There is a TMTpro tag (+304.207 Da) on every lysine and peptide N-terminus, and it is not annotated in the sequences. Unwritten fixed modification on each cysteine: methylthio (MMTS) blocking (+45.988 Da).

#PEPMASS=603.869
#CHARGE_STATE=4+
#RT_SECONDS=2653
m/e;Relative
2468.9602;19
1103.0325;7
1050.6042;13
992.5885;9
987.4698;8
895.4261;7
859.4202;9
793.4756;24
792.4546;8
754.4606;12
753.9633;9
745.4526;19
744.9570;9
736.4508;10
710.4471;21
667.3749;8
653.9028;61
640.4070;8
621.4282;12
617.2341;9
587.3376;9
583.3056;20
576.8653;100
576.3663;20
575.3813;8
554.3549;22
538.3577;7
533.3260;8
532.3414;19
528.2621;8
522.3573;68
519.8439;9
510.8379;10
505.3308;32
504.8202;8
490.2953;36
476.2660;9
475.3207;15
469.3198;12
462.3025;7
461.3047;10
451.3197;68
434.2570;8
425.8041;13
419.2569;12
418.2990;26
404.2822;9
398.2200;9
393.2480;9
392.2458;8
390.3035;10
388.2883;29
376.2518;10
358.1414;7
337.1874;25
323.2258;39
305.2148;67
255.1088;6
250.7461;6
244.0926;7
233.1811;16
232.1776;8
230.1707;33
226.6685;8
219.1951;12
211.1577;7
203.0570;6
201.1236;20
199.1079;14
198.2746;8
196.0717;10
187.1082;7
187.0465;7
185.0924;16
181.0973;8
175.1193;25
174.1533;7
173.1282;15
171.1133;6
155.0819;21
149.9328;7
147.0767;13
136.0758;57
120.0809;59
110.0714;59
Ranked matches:
  IKSTNPGISIGDVAK | high, 99%
Modified residues: only the fixed ones
Calculated monoisotopic mass: 2411.4569 Da
Matched intensity: 39%
Bonds covered: 13 of 14
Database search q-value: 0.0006
Species: Homo sapiens
Order not shown by the fragments: P6-G7
Matched peaks:
305.2148 intact tag
390.3035 a1
418.2990 b1
425.8041 b2++
451.3197 y1
469.3198 b3++
505.3308 y2-NH3
510.8379 b4-H2O++
519.8439 b4++
522.3573 y2
576.8653 b5++
621.4282 y3
653.9028 b7++
710.4471 b8++
736.4508 y4
744.9570 b9-H2O++
745.4526 b9-NH3++
753.9633 b9++
754.4606 b9++ iso1
793.4756 y5

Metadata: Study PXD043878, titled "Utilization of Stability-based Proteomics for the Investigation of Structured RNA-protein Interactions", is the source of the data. The biological source of the sample is Homo sapiens. Recorded for this sample: strain: LNCaP; material: nuclear lysate. Proteins were subjected to digestion with trypsin. Measured on Orbitrap Exploris 480 (HCD).